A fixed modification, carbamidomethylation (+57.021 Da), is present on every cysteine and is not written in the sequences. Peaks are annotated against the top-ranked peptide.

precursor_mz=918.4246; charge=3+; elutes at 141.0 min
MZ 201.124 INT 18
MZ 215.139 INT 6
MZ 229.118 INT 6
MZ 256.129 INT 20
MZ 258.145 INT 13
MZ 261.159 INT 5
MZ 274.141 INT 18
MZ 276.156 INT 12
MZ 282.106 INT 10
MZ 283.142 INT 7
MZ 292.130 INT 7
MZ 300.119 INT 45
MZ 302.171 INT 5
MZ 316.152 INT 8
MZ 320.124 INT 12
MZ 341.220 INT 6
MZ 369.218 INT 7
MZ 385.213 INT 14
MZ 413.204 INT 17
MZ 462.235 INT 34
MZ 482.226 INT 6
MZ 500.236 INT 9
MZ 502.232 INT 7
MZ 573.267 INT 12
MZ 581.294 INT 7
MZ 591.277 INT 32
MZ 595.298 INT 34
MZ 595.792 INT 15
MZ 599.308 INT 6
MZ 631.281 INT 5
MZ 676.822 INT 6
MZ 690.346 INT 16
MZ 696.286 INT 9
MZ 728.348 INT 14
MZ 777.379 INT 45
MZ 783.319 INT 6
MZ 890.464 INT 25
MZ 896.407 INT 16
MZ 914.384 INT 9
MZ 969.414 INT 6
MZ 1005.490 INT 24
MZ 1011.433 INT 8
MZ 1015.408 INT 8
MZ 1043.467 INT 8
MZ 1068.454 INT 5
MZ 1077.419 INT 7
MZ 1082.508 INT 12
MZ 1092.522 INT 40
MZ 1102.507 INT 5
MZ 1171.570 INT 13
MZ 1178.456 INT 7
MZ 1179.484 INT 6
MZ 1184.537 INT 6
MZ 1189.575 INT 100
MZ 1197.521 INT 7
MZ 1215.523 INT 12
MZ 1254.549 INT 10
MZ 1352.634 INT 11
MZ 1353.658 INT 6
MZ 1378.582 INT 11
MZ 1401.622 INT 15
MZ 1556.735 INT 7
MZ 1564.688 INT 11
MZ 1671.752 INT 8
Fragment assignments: -
Suggested sequence: no peptide assigned
Neutral mass: 2752.252 Da

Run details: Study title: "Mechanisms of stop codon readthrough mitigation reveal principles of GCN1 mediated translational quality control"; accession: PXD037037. The study's record names Caenorhabditis elegans and Homo sapiens. Worm lysates were used for GFP-Trap or UV-crosslinked biotinylated-probe mRNA pull-down. Bound proteins were digested on-bead with the iST kit (trypsin) and measured label-free on a Q Exactive HF. Digestion was done with trypsin. Instrument = Q Exactive HF; fragmentation = HCD.